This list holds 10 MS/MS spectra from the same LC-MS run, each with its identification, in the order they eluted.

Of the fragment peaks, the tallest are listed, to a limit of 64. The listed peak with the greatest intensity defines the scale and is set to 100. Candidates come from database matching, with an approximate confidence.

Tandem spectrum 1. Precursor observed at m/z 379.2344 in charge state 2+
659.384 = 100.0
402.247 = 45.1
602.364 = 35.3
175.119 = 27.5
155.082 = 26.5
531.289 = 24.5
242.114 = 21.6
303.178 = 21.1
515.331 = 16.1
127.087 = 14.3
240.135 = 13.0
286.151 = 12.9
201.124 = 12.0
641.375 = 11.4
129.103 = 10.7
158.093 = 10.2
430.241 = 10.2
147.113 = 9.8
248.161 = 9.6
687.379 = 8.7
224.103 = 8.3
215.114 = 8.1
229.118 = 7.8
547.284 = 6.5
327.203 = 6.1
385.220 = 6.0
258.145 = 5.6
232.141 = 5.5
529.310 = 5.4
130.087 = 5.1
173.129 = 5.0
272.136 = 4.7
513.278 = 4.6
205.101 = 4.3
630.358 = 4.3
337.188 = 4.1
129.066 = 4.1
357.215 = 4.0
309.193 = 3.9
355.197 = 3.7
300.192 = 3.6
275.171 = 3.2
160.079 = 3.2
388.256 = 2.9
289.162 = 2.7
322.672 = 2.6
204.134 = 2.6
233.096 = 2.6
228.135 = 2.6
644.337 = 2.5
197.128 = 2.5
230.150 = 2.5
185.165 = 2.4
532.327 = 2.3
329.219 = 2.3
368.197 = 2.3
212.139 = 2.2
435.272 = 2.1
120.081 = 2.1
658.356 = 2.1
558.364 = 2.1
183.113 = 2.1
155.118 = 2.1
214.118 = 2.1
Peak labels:
147.11	y1
204.13	y2
275.17	y3
388.26	y4
558.36	y6
129.07	b2
129.10	y1-H2O
130.09	y1-NH3
258.15	y3-NH3
Leading candidate: AGAAVLAGK [0.90]
Likely interfering peptide: AGVEINR [z=2] - y1 175.12, b3 228.14, y2 289.16, y3 402.25, y4 531.29, y5 630.36, y6 687.38

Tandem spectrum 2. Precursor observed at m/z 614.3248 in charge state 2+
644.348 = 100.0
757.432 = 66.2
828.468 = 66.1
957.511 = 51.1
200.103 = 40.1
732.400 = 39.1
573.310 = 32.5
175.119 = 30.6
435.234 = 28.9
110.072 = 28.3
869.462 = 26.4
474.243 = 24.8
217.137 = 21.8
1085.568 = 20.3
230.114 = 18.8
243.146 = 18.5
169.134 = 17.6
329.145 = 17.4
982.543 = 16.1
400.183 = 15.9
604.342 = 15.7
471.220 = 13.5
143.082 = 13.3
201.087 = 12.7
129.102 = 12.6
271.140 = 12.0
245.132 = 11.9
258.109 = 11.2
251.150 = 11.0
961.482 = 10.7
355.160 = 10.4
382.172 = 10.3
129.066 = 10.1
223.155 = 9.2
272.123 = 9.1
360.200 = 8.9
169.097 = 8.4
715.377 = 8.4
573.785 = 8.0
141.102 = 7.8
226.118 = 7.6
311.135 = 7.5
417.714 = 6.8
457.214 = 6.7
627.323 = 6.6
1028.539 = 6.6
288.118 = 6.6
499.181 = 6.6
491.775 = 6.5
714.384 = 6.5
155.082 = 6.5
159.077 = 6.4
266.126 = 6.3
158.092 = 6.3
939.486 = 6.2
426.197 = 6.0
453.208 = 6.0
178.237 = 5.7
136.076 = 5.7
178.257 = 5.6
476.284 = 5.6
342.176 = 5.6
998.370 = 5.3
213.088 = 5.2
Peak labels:
175.12	y1
360.20	y3
474.24	y4
573.31	y5
644.35	y6
757.43	y7
828.47	y8
957.51	y9
1085.57	y11
143.08	b2
200.10	b3
271.14	b4
400.18	b5
471.22	b6
158.09	y1-NH3
457.21	y4-NH3
627.32	y6-NH3
382.17	b5-H2O
453.21	b6-H2O
243.15	a4
129.07	internal AG
201.09	internal AE
258.11	internal GAE
272.12	internal AEA
329.15	internal AGAE
342.18	internal AVNG
Leading candidate: AAGAEAIAVNGQR [0.99]

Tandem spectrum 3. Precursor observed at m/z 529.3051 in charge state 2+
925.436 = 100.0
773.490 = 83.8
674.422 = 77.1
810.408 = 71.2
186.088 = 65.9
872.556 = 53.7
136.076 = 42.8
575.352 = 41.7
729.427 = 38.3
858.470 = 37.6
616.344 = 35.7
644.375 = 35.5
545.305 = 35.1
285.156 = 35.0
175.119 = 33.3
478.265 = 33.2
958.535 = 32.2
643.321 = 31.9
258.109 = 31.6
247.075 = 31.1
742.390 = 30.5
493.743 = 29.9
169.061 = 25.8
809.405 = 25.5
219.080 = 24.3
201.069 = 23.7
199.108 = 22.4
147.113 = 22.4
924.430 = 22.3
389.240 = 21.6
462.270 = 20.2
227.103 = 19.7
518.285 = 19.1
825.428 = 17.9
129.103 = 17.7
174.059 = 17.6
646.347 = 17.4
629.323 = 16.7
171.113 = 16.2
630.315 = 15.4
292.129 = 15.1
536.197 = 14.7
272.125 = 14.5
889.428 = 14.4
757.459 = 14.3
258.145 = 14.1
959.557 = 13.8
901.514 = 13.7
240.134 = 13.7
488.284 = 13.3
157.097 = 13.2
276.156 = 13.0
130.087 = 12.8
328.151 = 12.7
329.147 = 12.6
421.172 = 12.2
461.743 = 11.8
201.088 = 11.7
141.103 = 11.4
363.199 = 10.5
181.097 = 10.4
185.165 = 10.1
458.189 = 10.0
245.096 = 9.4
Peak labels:
175.12	y1
545.31	y5
644.38	y6
757.46	y7
901.51	y9
958.54	y10
157.10	b2
129.10	a2
Leading candidate: VGGSLVAEAVR [0.90]
Likely interfering peptide: MDYQELEK [z=2] - y1 147.11, b2 247.08, y2 276.16, y3 389.24, y4 518.29, y5 646.35, y6 809.41, y7 924.43

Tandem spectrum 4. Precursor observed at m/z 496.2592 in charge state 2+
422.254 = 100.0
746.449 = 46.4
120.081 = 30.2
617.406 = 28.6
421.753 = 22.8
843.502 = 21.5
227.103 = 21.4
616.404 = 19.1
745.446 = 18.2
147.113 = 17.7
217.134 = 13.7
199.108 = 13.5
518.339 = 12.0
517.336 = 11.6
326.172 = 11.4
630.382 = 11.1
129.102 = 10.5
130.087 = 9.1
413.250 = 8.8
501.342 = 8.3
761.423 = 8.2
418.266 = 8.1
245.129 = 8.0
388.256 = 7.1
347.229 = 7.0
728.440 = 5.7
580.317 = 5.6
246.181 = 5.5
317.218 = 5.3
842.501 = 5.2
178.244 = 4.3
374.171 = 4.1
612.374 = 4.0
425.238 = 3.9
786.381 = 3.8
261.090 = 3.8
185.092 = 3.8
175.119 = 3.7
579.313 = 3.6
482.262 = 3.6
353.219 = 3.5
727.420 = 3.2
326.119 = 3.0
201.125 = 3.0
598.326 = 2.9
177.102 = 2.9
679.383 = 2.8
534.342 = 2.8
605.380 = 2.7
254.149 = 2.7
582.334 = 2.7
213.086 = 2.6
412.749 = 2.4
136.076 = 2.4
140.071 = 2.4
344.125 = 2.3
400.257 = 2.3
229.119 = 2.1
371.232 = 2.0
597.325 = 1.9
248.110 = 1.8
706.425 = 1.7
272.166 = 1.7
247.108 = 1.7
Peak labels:
147.11	y1
317.22	y3
388.26	y4
501.34	y5
630.38	y6
761.42	y7
129.10	y1-H2O
130.09	y1-NH3
371.23	y4-NH3
612.37	y6-H2O
213.09	b2-H2O
344.13	b3-H2O
Leading candidate: ETMELAGLK [0.90]
Likely interfering peptide: FPEVVATVK [z=2] - b2 245.13, y2 246.18, y3 347.23, b3 374.17, y4 418.27, y5 517.34, y6 616.40, y7 745.45, y8 842.50

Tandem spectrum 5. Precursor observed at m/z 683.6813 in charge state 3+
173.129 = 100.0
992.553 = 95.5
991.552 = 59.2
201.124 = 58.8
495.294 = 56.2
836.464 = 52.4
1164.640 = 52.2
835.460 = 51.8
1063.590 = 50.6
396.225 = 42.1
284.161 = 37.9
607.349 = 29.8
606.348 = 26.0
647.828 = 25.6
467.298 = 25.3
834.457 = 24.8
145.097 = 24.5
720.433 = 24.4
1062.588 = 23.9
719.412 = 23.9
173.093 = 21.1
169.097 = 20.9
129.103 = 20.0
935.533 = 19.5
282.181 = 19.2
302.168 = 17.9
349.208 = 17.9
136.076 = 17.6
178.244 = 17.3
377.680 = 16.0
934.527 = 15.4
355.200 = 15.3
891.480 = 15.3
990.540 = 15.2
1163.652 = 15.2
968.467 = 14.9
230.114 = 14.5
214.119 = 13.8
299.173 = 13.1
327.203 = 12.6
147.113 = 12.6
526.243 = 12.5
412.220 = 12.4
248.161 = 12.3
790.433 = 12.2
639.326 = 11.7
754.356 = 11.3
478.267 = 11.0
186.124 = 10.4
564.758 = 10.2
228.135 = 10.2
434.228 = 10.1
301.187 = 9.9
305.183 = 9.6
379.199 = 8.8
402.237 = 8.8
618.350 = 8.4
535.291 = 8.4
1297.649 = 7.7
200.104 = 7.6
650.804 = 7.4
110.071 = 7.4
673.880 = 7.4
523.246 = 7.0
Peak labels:
147.11	y1
305.18	y3
434.23	y4
618.35	y6
790.43	y8
891.48	y9
639.33	b6
129.10	y1-H2O
201.12	y2-NH3
110.07	Imm-H
136.08	Imm-Y
Leading candidate: IPGAYHIDYQTATAIESAK [0.90]

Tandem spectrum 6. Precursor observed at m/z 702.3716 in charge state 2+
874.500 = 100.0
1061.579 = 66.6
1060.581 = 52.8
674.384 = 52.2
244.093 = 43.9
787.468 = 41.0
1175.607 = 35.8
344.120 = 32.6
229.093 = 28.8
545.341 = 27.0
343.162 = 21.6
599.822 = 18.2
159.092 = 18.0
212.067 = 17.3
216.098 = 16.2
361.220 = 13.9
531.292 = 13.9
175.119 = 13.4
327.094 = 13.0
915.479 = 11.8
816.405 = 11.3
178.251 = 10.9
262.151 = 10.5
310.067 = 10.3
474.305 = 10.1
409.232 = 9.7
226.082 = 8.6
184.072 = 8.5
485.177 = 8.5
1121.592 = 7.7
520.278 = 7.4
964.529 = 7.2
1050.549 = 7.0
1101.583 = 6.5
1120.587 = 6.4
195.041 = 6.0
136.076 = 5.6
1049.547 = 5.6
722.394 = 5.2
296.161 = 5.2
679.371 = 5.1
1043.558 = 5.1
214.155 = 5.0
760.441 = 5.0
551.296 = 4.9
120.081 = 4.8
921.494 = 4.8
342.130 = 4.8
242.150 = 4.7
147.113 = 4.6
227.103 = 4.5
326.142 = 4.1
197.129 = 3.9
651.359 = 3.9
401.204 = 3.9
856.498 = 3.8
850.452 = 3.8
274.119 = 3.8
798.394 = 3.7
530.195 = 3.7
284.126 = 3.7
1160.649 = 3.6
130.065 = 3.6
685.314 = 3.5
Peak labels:
147.11	y1
760.44	y6
964.53	y8
1061.58	y9
531.29	y9 2+
1160.65	y10
244.09	b2
343.16	b3
226.08	b2-H2O
216.10	a2
120.08	Imm-F
159.09	Imm-W
Leading candidate: NEVPGFSWQLVK [0.90]
Likely interfering peptide: NNDWSIEAIVSR [z=2] - y1 175.12, b2 229.09, y2 262.15, b3 344.12, y3 361.22, y4 474.31, y5 545.34, y6 674.38, y7 787.47, y8 874.50, y9 1060.58, y10 1175.61

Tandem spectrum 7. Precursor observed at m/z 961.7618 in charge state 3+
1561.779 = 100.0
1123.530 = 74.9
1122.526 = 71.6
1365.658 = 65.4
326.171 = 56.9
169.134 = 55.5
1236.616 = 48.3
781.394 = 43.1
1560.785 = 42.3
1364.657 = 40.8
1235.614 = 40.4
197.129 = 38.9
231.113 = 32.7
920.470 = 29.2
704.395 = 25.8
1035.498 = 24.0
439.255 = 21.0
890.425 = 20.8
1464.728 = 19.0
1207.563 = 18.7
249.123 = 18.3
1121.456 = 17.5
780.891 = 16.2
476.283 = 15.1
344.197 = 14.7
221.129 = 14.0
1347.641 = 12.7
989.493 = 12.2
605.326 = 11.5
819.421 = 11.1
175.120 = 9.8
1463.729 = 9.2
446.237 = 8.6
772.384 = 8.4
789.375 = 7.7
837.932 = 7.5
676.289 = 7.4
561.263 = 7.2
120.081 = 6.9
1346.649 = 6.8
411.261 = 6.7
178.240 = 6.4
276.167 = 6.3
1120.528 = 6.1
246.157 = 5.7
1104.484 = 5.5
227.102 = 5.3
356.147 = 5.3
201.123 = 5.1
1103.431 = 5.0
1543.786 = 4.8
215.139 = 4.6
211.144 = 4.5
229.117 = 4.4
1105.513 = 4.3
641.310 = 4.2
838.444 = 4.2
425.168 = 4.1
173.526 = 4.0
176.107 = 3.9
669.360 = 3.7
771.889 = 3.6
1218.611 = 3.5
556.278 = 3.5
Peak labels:
175.12	y1
246.16	y2
446.24	y4
561.26	y5
676.29	y6
789.38	y7
890.43	y8
989.49	y9
1120.53	y10
1207.56	y11
1121.46	b9
215.14	a2
120.08	Imm-F
Leading candidate: EIYHFDSNDPEESISMVTLDDAEAR [0.90]
Likely interfering peptide: FTIPVELSDTDVETVTR [z=2] - b2 249.12, y2 276.17, y4 476.28, y5 605.33, y6 704.40, y7 819.42, y8 920.47, y9 1035.50, y10 1122.53, y11 1235.61, y12 1364.66, y13 1463.73, y14 1560.79

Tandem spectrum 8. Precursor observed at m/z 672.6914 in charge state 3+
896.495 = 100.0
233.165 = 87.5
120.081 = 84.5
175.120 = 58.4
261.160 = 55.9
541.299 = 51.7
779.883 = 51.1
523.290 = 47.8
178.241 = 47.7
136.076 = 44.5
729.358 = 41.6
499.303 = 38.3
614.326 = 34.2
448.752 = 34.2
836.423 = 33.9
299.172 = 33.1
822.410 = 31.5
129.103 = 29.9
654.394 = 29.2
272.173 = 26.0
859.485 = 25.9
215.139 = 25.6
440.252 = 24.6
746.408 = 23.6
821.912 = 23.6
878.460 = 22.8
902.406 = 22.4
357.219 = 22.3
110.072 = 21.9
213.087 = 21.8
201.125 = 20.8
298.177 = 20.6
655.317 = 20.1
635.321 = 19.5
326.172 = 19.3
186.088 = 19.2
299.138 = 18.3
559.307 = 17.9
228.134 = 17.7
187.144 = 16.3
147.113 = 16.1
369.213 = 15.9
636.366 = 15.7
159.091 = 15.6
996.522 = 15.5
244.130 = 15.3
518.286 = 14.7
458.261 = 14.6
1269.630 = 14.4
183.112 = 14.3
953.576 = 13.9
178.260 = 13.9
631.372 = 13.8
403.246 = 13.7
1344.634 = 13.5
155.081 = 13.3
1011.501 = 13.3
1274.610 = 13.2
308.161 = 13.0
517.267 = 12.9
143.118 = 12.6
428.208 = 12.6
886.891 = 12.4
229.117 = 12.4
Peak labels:
175.12	y1
272.17	y2
499.30	y4
614.33	y5
896.50	y8
448.75	y8 2+
821.91	y15 2+
878.46	y16 2+
261.16	b2
654.39	b6-H2O
233.17	a2
299.17	internal LAN
120.08	Imm-F
822.41	y15 2+ isotope
Leading candidate: FLLANLADFDPGKDQVPR [0.90]

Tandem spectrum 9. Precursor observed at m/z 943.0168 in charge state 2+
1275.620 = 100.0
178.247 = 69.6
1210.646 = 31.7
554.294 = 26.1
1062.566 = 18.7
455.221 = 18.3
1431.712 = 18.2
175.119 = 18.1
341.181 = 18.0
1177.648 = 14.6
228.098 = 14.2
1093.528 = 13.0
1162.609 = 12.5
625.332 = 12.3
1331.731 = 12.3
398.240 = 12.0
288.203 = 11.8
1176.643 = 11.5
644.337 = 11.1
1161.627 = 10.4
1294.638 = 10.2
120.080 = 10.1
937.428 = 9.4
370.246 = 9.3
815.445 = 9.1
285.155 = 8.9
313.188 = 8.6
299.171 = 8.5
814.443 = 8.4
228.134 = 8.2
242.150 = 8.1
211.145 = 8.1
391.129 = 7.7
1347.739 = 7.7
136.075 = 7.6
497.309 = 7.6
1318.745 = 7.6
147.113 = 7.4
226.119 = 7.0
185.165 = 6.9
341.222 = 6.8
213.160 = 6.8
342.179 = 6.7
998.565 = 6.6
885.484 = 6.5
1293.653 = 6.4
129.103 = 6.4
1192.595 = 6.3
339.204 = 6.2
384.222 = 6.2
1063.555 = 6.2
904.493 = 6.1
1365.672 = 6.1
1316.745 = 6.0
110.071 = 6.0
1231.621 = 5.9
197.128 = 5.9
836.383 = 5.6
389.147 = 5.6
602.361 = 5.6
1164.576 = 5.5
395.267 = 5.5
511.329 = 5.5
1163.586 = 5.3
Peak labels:
147.11	y1
904.49	y9
1062.57	y11
1161.63	y12
1331.73	y14
228.10	b2
341.18	b3
455.22	b4
554.29	b5
625.33	b6
129.10	y1-H2O
313.19	a3
Leading candidate: [Acetyl]-ANLNVAVVGTGAVGQTMLK [0.99]

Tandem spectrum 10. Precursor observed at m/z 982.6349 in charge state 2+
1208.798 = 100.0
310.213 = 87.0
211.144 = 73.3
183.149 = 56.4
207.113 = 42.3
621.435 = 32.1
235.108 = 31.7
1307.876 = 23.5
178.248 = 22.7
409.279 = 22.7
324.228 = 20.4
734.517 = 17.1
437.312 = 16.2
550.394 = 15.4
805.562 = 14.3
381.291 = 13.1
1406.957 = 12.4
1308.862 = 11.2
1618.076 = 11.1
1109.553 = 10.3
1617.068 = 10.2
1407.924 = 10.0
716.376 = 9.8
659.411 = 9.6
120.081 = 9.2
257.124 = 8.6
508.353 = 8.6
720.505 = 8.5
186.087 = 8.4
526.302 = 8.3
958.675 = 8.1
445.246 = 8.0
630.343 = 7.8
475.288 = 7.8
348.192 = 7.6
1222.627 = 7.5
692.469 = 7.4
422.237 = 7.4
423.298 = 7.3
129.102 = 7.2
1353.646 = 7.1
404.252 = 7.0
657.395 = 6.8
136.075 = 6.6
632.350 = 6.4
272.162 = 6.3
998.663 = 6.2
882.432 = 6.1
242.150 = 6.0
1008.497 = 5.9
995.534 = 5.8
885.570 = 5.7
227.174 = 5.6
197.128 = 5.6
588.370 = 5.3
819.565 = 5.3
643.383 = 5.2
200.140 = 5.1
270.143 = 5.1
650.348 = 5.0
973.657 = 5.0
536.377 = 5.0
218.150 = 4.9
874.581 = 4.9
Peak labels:
218.15	y2
404.25	y4
475.29	y5
588.37	y6
659.41	y7
885.57	y9
998.66	y10
1208.80	y12
1307.88	y13
1406.96	y14
1617.07	y16
235.11	b2
348.19	b3
445.25	b4
657.40	b6
129.10	y1-H2O
200.14	y2-H2O
207.11	a2
272.16	internal IAS
310.21	internal PIV
324.23	internal LPI
409.28	internal PIVV
423.30	internal LPIV
437.31	internal PIIL
550.39	internal PIILI
621.44	internal PIILIA
120.08	Imm-F
1618.08	y16 isotope
Leading candidate: SFLPIVVPIILIAIASVAK [0.99]
Likely interfering peptide: GQAAGDLMITESAAEVFQK [z=2] - b2 186.09, b3 257.12, y3 422.24, y5 650.35, y9 1008.50, y10 1109.55, y11 1222.63

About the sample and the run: The sample was sourced from Moorella thermoacetica ATCC 39073. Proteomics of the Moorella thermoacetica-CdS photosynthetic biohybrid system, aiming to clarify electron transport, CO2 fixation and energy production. Sample conditions: strain: ATCC 39073. Proteins were subjected to digestion with trypsin. The mass spectrometer used was Orbitrap Fusion Lumos, with HCD as the fragmentation method.